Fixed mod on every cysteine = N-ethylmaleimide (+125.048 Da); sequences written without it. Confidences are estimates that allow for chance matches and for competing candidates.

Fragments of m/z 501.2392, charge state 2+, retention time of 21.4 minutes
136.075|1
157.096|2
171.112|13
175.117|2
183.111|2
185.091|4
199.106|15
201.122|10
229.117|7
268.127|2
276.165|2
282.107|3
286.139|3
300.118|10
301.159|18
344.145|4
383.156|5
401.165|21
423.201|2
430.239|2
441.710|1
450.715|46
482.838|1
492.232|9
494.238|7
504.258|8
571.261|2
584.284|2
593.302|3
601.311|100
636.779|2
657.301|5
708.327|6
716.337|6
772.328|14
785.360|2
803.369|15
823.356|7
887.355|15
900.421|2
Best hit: TPSDPPMTR
Confidence: confident, 99%
Modified residues: none; Bond coverage: 7 of 8; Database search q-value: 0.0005; Residues the ladder does not order: P6-M7
Identified fragments: 157.096: PS-28 internal, 171.112: a2, 175.117: y1, 185.091: PS internal, 199.106: b2, 268.127: b3-18, 276.165: y2, 282.107: PSD-18 internal, 286.139: b3, 300.118: PSD internal, 301.159: y5(2+), 383.156: b4-18, 401.165: b4, 441.710: y8-18(2+), 450.715: y8(2+), 492.232: precursor-18(2+), 504.258: y4, 584.284: y5-17, 601.311: y5, 716.337: y6, 785.360: y7-18, 803.369: y7, 900.421: y8
Further peaks fit a co-eluting peptide: IDDYAM[+15.9949]TR/2 at m/z 500.72, with 229.117: b2, 344.145: b3, 423.201: y3, 494.238: y4, 657.301: y5, 772.328: y6, 887.355: y7

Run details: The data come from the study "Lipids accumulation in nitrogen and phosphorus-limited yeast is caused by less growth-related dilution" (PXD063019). Species in the dataset: Yarrowia lipolytica and Rhodotorula toruloides. Experimental condition: strain: IFO0880; material: cells; method: label-free data-dependent acquisition, Orbitrap Fusion Lumos. Digestion protease: trypsin. For these spectra the fragmentation method was HCD.